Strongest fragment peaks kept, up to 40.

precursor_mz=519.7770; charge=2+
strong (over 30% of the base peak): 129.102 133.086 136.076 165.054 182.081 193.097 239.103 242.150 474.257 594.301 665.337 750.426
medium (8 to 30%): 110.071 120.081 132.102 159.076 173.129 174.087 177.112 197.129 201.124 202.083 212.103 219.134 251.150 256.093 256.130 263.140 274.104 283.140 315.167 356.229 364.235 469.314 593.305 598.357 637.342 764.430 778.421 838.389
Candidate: KNLLETTGY
Confidence in the match: high, 99%
Alternative assignments: none found
Modified residues: none
Molecular formula: C46H75N11O16
Monoisotopic mass: 1037.5393 Da
Error: +0.1 ppm
Intensity explained: 24%
Cleavages seen: 5 of 8
Protein: RRM domain-containing protein (hrpr-1, Q9NLD1)
Organism: Caenorhabditis elegans
Peak labels: 136.076 imm Y, 182.081 y1+, 239.103 y2+, 356.229 b3+, 469.314 b4+, 598.357 b5+

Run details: Taxon: Caenorhabditis elegans. Sample details: strain: syp-4::ha(ie29); gfp::cosa-1(meIs8); genotype: HA-tagged SYP-4, GFP-tagged COSA-1; material: meiotic nuclei from germline; time: young adult (48 hours after L1); medium: peptone-enriched nematode growth medium with E. coli OP50; treatment: bait: anti-HA antibody (SYP-4::HA); extract: anti-HA immunoprecipitation, in-gel digestion. Protease used: chymotrypsin.